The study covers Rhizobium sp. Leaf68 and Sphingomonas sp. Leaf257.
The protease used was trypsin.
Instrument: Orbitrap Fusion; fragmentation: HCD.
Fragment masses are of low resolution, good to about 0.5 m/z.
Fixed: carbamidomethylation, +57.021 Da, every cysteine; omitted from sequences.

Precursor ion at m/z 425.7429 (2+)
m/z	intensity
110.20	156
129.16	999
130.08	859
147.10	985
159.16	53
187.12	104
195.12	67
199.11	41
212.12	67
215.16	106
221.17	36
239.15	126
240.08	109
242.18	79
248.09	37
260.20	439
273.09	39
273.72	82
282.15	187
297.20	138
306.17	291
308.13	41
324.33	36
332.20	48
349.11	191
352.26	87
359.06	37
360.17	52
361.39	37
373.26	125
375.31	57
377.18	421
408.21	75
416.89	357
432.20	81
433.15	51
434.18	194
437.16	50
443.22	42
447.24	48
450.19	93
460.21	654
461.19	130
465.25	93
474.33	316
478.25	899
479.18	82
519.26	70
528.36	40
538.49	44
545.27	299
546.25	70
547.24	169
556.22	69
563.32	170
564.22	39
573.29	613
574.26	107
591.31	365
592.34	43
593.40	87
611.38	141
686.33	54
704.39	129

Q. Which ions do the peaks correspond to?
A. 129.16 y1-H2O, 147.10 y1, 478.25 b4, 460.21 b4-H2O, 573.29 b5-H2O, 260.20 y2, 377.18 b3, 591.31 b5, 416.89 parent-H2O^2, 474.33 y4, 306.17 y5^2, 349.11 a3, 563.32 a5, 110.20 immonium H, 611.38 y5, 704.39 b6, 373.26 y3, 240.08 b2, 450.19 a4, 593.40 y5-H2O, 479.18 b4 13C, 242.18 y2-H2O, 212.12 a2, 686.33 b6-H2O, 360.17 b3-NH3, 592.34 b5 13C, 359.06 b3-H2O

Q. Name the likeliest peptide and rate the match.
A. (-17.03)-QQHTILK
Posterior probability: 99%

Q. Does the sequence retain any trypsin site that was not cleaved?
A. No, none.

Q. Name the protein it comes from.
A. Large ribosomal subunit protein bL21 (rplU, A0A147HYR5, Sphingomonas sanguinis), residues 87 to 93.

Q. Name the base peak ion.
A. m/z 129.16, ion y1-H2O, the last residue (K), charge 1+ after loss of water.